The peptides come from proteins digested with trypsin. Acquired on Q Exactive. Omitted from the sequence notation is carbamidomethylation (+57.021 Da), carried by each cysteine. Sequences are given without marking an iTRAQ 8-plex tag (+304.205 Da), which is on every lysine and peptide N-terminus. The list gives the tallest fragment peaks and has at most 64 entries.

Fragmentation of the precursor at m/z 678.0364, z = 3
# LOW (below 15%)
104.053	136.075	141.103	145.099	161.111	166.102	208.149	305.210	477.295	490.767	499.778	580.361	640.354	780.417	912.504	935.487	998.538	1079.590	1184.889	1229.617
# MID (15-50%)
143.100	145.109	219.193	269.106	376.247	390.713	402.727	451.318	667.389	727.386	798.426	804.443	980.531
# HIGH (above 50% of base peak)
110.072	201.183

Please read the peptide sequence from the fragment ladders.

For precursor m/z 678.0364 and charge 3+: neutral mass 2031.087 Da.

y ions: C-terminus first, starting mass water plus a proton (19.018):
y1 451.318: +432.300 = K(+304.21)
y2 580.361: +129.043 = E
y3 667.389: +87.028 = S
y4 804.443: +137.054 = H
y5 935.487: +131.044 = M
MH+ - last y ion: 1096.61 = a stretch that the mass alone does not identify

b-ion ladder, read starting at the N-terminus, from a single proton (1.007):
b1 376.247: +375.240 = A with the terminal +304.21
b2 477.295: +101.048 = T
b3 640.354: +163.059 = Y
b4 727.386: +87.032 = S
b5 798.426: +71.040 = A
b7 998.538: +200.112 = possibly L/I + S, or T + V

The complement of y 935.487 lies 99.08 from b 998.538: V

These steps get as far as ATYSA<gap 200.112>VMHSEK, leaving the gaps open.

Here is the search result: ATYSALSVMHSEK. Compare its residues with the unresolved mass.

- LS: calculated 200.116, observed 200.112
The peptide's calculated mass is 2031.092 Da.

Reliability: 0.99
Ions assigned:
m/z 104.053: immonium M
m/z 110.072: immonium H
m/z 136.075: immonium Y
m/z 269.106: int MH
m/z 305.210: cleaved tag
m/z 376.247: b1
m/z 402.727: y4²⁺
m/z 451.318: y1
m/z 477.295: b2
m/z 580.361: y2
m/z 640.354: b3
m/z 667.389: y3
m/z 727.386: b4
m/z 780.417: b5-H2O
m/z 798.426: b5
m/z 804.443: y4
m/z 935.487: y5
m/z 980.531: b7-H2O
m/z 998.538: b7
m/z 1079.590: b8-H2O